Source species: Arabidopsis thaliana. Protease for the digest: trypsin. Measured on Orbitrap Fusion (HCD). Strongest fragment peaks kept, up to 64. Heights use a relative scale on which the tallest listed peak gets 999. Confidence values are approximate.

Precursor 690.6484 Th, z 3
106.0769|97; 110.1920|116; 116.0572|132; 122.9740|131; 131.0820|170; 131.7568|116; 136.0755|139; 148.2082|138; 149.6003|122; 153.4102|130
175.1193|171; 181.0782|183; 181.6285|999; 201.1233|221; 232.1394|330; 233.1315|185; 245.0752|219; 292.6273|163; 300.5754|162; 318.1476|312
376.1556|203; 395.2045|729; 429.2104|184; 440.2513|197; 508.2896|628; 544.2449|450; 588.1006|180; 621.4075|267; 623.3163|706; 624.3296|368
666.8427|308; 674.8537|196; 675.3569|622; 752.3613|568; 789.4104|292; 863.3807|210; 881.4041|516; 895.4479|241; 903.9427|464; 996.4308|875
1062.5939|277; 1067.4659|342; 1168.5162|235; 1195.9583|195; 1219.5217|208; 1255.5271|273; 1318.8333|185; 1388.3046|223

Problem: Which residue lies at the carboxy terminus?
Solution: Arginine, symbol R.

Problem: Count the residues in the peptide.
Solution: 19 residues long.

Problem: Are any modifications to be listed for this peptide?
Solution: The answer is yes: oxidation on M6.

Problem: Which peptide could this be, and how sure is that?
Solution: ASPALM(+15.99)DLSTADEEDLYGR - 99%

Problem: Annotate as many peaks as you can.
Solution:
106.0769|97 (?); 110.1920|116 (?); 116.0572|132 (?); 122.9740|131 (?); 131.0820|170 (a2); 131.7568|116 (?); 136.0755|139 (immonium Y); 148.2082|138 (?); 149.6003|122 (?); 153.4102|130 (?)
175.1193|171 (y1); 181.0782|183 (?); 181.6285|999 (?); 201.1233|221 (int LS); 232.1394|330 (y2); 233.1315|185 (?); 245.0752|219 (int DE); 292.6273|163 (?); 300.5754|162 (?); 318.1476|312 (?)
376.1556|203 (int LM(+15.99)D); 395.2045|729 (y3); 429.2104|184 (?); 440.2513|197 (b5); 508.2896|628 (y4); 544.2449|450 (int PALM(+15.99)D); 588.1006|180 (?); 621.4075|267 (?); 623.3163|706 (y5); 624.3296|368 (?)
666.8427|308 (?); 674.8537|196 (?); 675.3569|622 (?); 752.3613|568 (y6); 789.4104|292 (?); 863.3807|210 (?); 881.4041|516 (y7); 895.4479|241 (?); 903.9427|464 (?); 996.4308|875 (y8)
1062.5939|277 (?); 1067.4659|342 (y9); 1168.5162|235 (y10); 1195.9583|195 (?); 1219.5217|208 (?); 1255.5271|273 (?); 1318.8333|185 (?); 1388.3046|223 (?)

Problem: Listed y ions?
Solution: y1, y2, y3, y4, y5, y6, y7, y8, y9 and y10.